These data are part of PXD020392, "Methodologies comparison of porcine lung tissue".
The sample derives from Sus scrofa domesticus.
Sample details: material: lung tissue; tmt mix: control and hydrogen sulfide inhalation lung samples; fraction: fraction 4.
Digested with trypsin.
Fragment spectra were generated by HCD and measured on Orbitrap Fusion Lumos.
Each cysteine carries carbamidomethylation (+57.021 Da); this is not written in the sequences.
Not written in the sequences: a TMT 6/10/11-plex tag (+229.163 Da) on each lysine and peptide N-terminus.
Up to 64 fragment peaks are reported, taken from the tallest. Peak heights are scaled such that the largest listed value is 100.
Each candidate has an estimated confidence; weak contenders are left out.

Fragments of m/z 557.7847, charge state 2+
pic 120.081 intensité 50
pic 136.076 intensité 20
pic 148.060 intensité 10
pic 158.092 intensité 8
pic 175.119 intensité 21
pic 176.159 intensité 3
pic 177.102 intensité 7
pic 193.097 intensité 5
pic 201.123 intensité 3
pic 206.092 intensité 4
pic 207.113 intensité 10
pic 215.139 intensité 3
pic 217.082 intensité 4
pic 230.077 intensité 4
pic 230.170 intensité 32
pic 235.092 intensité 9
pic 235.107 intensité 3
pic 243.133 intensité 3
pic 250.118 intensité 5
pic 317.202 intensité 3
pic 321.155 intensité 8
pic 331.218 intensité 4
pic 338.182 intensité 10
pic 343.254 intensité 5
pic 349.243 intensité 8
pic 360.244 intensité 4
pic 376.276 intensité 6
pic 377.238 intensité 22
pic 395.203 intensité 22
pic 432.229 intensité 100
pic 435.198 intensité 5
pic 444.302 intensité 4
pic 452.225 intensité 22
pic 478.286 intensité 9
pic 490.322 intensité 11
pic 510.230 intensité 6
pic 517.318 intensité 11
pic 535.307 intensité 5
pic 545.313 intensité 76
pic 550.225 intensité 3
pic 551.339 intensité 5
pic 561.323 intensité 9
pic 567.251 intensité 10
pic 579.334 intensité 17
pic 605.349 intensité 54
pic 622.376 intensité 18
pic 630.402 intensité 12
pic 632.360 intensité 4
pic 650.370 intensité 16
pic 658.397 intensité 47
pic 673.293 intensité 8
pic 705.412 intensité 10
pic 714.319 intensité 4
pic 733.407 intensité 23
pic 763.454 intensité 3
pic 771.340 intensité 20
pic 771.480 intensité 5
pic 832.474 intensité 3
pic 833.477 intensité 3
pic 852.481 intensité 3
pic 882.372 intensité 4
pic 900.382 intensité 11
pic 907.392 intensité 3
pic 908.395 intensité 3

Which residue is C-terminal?
Glutamate, E.

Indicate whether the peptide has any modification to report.
No, none.

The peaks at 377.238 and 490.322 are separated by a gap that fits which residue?
The gap is 113.084, which matches leucine or isoleucine (L/I), residue mass 113.084.

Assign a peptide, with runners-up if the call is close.
1) FLDQFSE (prob. 98%)

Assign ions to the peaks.
148.060 (y_1+), 235.092 (y_2+), 377.238 (b_1+), 490.322 (b_2+), 605.349 (b_3+), 733.407 (b_4+), 217.082 (y_2-H2O+), 349.243 (a_1+), 705.412 (a_4+), 120.081 (imm F), 230.170 (cleaved tag)

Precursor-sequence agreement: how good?
The computed m/z is 557.7845; the error is therefore +0.3 ppm.